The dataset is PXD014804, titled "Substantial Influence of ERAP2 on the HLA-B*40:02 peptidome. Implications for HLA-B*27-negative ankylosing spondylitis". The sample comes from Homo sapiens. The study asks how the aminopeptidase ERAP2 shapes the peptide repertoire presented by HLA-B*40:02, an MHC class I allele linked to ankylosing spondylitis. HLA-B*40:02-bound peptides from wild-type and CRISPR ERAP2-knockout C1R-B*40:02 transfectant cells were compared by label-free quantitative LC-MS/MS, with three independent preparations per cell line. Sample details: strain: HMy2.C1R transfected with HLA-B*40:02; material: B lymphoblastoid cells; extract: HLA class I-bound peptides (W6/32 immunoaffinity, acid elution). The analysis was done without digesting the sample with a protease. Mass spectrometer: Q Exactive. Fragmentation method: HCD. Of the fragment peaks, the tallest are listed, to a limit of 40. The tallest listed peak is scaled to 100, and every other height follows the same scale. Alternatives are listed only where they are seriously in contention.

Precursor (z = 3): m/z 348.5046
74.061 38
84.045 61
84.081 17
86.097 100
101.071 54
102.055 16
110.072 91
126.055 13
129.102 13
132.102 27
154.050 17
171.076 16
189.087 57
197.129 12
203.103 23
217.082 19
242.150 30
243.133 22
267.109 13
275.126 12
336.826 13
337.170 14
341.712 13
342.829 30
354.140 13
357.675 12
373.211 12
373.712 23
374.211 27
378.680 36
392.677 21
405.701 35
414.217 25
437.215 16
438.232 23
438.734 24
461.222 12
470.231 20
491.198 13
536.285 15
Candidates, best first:
1. SEHHVGHQL (high)
Modified residues: none
Monoisotopic mass: 1042.4944 Da
Precursor error: -2.4 ppm
Explained intensity: 64%
From protein: Putative protein ARB2BP (ARB2BP, A6NC97)
Location: 264-272
Taxon: Homo sapiens
Precursor neutral mass: 1042.492 Da
Residues the ladder does not order: S1-E2, V5-H7
Annotated peaks:
74.061 38 ?
84.045 61 Imm-E-H2O
84.081 17 ?
86.097 100 Imm-L/I
101.071 54 Imm-Q
102.055 16 Imm-E
110.072 91 Imm-H
126.055 13 ?
129.102 13 ?
132.102 27 y1
154.050 17 ?
171.076 16 ?
189.087 57 a2
197.129 12 ?
203.103 23 ?
217.082 19 b2
242.150 30 y2-H2O
243.133 22 y2-NH3
267.109 13 int EH
275.126 12 int HH
336.826 13 ?
337.170 14 ?
341.712 13 ?
342.829 30 parent-NH3 3+
354.140 13 b3
357.675 12 ?
373.211 12 ?
373.712 23 ?
374.211 27 ?
378.680 36 ?
392.677 21 b7 2+
405.701 35 y7-NH3 2+
414.217 25 y7 2+
437.215 16 y4-NH3
438.232 23 ?
438.734 24 ?
461.222 12 ?
470.231 20 ?
491.198 13 b4
536.285 15 y5-NH3